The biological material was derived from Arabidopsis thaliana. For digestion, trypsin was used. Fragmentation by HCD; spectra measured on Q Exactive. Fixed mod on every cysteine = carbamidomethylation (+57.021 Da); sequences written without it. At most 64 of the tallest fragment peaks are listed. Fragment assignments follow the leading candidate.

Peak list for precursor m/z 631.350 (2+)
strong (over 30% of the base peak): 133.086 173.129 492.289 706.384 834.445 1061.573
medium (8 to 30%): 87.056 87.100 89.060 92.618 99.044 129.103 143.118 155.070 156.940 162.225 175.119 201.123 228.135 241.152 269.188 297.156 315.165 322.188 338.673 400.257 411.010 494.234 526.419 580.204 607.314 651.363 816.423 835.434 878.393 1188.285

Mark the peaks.
175.12 [y1], 322.19 [y2], 492.29 [y4], 607.31 [y5], 706.38 [y6], 834.45 [y7], 1061.57 [y10], 201.12 [b2], 315.17 [b4], 816.42 [y7-H2O], 297.16 [b4-H2O], 173.13 [a2], 228.14 [int. QV]

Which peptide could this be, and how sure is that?
SIGGIQVDGLFR (99%)

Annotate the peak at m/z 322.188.
That's y2 at m/z 322.188, in other words the last 2 residues (FR), charge 1+.

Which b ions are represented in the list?
b2 and b4.